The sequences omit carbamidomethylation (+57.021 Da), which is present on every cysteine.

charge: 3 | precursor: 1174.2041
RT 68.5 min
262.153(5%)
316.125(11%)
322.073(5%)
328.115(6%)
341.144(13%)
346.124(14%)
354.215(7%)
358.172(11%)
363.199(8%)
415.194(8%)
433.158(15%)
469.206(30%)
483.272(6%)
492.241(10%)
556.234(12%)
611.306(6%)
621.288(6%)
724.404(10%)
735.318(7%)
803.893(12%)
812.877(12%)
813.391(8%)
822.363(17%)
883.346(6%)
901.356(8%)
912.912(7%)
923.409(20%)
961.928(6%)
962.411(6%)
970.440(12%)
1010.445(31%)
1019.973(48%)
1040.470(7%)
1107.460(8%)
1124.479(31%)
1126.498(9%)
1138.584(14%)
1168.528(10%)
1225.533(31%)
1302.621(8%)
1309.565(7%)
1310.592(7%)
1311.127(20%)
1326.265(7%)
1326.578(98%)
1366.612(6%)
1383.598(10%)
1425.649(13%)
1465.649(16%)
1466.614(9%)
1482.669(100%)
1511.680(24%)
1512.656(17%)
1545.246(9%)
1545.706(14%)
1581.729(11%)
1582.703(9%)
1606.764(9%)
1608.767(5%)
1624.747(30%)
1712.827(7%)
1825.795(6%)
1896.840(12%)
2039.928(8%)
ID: (+42.01)-SSESPQDQPQKEQISNNVGVTTNSTSNEETSR
Est. probability: 0.99
Molecular formula: C139H226N44O63
Monoisotopic mass: 3519.5833 Da
Precursor error: +2.0 ppm
Bond coverage: 21 of 31
Observed mass: 3519.590 Da
Peak labels:
262.153(5%) [y2]
316.125(11%) [int SNN]
322.073(5%) [unassigned]
328.115(6%) [b3-H2O]
341.144(13%) [int PQD]
346.124(14%) [b3]
354.215(7%) [int PQK]
358.172(11%) [unassigned]
363.199(8%) [y3]
415.194(8%) [int SNNV]
433.158(15%) [b4]
469.206(30%) [int PQDQ]
483.272(6%) [unassigned]
492.241(10%) [y4]
556.234(12%) [unassigned]
611.306(6%) [unassigned]
621.288(6%) [y5]
724.404(10%) [int PQKEQI]
735.318(7%) [y6]
803.893(12%) [unassigned]
812.877(12%) [b14++]
813.391(8%) [unassigned]
822.363(17%) [y7]
883.346(6%) [b8-H2O]
901.356(8%) [b8]
912.912(7%) [unassigned]
923.409(20%) [y8]
961.928(6%) [b17-NH3++]
962.411(6%) [unassigned]
970.440(12%) [b17++]
1010.445(31%) [y9]
1019.973(48%) [b18++]
1040.470(7%) [unassigned]
1107.460(8%) [y10-NH3]
1124.479(31%) [y10]
1126.498(9%) [unassigned]
1138.584(14%) [unassigned]
1168.528(10%) [precursor-NH3+++]
1225.533(31%) [y11]
1302.621(8%) [unassigned]
1309.565(7%) [y12-NH3]
1310.592(7%) [unassigned]
1311.127(20%) [unassigned]
1326.265(7%) [unassigned]
1326.578(98%) [y12]
1366.612(6%) [unassigned]
1383.598(10%) [b12]
1425.649(13%) [y13]
1465.649(16%) [y14-NH3]
1466.614(9%) [unassigned]
1482.669(100%) [y14]
1511.680(24%) [b13]
1512.656(17%) [unassigned]
1545.246(9%) [unassigned]
1545.706(14%) [unassigned]
1581.729(11%) [y15]
1582.703(9%) [unassigned]
1606.764(9%) [b14-H2O]
1608.767(5%) [unassigned]
1624.747(30%) [b14]
1712.827(7%) [unassigned]
1825.795(6%) [b16]
1896.840(12%) [y18]
2039.928(8%) [unassigned]

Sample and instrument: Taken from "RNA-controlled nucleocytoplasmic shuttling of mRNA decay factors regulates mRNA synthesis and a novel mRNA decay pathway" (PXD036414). The sample was taken from Saccharomyces cerevisiae. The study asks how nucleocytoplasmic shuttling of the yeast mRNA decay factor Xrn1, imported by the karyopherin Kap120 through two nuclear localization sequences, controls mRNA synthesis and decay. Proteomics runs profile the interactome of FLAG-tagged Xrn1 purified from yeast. Sample details: treatment: anti-FLAG pull-down (bait Xrn1-FLAG); extract: SDS-PAGE in-gel tryptic digest. Protein cleavage by trypsin. The fragmentation method was HCD, and the measurements were made on Q Exactive.